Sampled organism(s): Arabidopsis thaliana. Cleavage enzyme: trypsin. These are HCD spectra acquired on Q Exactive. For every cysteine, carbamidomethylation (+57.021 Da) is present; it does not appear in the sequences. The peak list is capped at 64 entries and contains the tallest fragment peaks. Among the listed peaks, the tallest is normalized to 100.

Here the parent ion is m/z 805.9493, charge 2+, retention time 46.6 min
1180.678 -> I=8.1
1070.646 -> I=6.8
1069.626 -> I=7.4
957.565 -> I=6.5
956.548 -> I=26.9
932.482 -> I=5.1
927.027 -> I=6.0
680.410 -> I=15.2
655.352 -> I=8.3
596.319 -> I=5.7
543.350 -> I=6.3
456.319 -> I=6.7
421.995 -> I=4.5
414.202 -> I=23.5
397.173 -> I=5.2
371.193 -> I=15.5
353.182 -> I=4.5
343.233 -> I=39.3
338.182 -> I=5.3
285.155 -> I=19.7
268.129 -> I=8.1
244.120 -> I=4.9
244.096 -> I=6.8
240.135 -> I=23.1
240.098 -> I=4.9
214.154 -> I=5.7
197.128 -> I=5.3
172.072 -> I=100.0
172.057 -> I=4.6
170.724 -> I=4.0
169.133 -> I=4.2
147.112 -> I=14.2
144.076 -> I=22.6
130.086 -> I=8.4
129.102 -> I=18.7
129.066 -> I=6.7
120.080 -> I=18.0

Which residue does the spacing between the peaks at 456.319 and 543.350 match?
The distance between the peaks is 87.031, which fits the residue mass of serine (S), 87.032.

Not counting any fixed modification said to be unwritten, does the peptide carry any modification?
Yes, the peptide has carbamylation on the N-terminus.

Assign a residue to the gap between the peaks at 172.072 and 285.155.
The gap equals 113.083 and corresponds to leucine or isoleucine (L/I), which has a residue mass of 113.084.

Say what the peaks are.
147.11: y1 +K, 343.23: y3 +PV, 456.32: y4 +L, 543.35: y5 +S, 680.41: y6 +H, 956.55: y8 +YL, 1069.63: y9 +I, 172.07: b1 +(carb)-Q, 285.16: b2 +I, 414.20: b3 +E, 655.35: b5 +QI, 129.10: y1-H2O, 130.09: y1-NH3, 1180.68: y10-NH3, 268.13: b2-NH3, 397.17: b3-NH3, 144.08: a1, 169.13: int(PV-CO), 197.13: int(PV), 338.18: int(LHS), 353.18: int(IEQ-H2O), 371.19: int(IEQ)

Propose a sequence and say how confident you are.
1. (carb)-QIEQIYLHSLPVK 0.85

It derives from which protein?
Small ribosomal subunit protein uS5x (RPS2C, P49688), residues 71 to 83; number of other genes with the same peptide: 2.

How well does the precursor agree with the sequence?
The theoretical m/z is 805.9487, which gives an error of +0.8 ppm.

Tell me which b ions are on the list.
b1, b2, b3 and b5.

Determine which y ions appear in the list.
y1, y3, y4, y5, y6, y8 and y9.